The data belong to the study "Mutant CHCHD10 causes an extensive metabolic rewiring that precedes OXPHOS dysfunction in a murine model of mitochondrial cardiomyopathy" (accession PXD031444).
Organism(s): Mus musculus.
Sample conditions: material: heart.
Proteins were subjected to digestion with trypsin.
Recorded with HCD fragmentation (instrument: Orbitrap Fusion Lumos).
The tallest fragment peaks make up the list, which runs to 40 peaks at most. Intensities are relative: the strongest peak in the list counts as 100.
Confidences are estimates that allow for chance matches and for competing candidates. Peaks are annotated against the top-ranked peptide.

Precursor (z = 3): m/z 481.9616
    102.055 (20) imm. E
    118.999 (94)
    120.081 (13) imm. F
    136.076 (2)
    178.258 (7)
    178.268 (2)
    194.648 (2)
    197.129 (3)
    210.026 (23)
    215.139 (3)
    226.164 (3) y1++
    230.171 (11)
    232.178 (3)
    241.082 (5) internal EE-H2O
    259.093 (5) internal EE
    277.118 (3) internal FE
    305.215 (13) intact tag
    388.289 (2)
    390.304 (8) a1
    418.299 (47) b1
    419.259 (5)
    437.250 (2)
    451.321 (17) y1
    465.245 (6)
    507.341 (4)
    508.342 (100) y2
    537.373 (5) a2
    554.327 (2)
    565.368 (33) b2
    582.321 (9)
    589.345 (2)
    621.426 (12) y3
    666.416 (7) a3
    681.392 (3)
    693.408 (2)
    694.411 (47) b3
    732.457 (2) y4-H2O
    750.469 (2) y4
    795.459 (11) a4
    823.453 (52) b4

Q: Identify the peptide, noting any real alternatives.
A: [TMTpro]-LFEELGK[TMTpro] (99%)

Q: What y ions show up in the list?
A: y1, y2, y3 and y4.